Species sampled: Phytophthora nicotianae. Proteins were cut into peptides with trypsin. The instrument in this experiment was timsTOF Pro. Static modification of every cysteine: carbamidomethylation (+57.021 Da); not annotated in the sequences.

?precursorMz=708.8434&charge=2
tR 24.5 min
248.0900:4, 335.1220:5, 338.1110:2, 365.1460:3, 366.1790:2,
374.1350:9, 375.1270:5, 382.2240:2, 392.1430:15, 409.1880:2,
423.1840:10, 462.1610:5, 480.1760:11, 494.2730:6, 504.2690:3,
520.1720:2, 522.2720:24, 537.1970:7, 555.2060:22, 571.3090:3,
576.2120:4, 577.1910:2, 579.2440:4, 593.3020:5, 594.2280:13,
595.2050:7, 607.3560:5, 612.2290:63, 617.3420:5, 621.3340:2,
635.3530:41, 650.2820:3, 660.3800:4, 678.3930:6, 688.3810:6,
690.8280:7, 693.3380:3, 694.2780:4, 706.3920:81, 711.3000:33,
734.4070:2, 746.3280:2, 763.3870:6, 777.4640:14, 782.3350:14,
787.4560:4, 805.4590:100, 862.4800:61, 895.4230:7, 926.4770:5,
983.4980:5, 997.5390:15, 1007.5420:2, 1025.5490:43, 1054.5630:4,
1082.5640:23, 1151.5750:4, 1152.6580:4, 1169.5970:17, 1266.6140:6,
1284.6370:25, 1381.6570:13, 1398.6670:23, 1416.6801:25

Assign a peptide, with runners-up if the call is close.
1) LDHGVLAVGYGSDN (0.99)

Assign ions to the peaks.
mz,ion
805.4590,b8
706.3920,b7
612.2290,y6
862.4800,b9
1025.5490,b10
635.3530,b6
711.3000,y7
1284.6370,b13
1416.6801,precursor
522.2720,b5
1082.5640,b11
555.2060,y5
1169.5970,b12
392.1430,y4
777.4640,a8
782.3350,y8
374.1350,y4-H2O
895.4230,y9
537.1970,y5-H2O
595.2050,y6-NH3
688.3810,b7-H2O
678.3930,a7
1266.6140,b13-H2O
494.2730,a5
607.3560,a6
617.3420,b6-H2O
335.1220,y3
787.4560,b8-H2O
1151.5750,b12-H2O
694.2780,y7-NH3
248.0900,y2
365.1460,int GYGS
504.2690,b10-H2O 2+
1007.5420,b10-H2O
366.1790,b3
409.1880,int DHGV

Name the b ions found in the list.
b3, b5, b6, b7, b8, b9, b10, b11, b12 and b13.

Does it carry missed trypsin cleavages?
Zero.

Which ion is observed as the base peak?
m/z 805.4590 is identified as b8, representing the first 8 residues (LDHGVLAV), charge 1+.